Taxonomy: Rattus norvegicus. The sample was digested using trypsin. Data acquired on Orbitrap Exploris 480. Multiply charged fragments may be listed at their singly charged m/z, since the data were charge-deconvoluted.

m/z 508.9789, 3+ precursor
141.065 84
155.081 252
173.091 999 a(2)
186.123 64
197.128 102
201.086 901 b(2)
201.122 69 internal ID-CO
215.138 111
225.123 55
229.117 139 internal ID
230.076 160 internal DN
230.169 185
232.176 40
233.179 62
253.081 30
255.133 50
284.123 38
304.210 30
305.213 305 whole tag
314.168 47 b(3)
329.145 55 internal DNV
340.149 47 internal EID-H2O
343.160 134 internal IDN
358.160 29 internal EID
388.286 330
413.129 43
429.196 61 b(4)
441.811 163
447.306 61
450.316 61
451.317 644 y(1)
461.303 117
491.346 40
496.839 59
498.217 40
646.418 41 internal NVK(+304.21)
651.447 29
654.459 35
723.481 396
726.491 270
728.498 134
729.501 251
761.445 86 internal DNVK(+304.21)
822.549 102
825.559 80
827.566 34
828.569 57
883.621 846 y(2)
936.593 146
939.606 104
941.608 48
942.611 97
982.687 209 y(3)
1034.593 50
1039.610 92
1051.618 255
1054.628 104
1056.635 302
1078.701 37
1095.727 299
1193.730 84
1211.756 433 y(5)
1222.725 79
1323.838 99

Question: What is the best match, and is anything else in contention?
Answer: AEIDNVK(+304.21)K(+304.21)
Conf.: very strong, 98%
Alternative assignments: none found

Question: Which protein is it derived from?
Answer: Keratin, type II cytoskeletal 5 (KRT5, P13647, Homo sapiens), residues 398 to 405.